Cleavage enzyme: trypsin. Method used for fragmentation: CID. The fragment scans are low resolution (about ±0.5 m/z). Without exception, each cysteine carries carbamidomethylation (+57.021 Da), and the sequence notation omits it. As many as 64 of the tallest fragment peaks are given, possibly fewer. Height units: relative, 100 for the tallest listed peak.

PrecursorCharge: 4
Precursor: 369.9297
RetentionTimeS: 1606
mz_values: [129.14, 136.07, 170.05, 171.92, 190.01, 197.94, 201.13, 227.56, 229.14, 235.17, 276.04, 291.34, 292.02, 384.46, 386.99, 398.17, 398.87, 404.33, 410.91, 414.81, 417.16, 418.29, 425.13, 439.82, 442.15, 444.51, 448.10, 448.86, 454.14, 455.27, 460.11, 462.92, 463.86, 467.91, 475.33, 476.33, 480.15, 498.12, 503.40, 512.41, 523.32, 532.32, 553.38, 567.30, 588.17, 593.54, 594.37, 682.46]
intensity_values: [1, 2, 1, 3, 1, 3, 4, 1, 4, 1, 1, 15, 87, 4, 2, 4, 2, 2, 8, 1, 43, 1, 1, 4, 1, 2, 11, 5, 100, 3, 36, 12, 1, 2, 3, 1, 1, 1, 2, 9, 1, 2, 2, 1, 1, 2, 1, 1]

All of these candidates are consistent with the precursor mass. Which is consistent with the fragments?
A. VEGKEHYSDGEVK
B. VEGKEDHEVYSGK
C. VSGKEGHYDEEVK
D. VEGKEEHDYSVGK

Answer: B
How many b and y ions match? 11 for A, 16 for B, 4 for C and 11 for D.

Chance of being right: 99%
Peak annotations: 201.13 a2; 229.14 b2; 291.34 y3; 417.16 y11+++; 454.14 y4; 455.27 y4 isotope; 460.11 y12+++; 462.92 b8++; 467.91 y8++; 512.41 b9++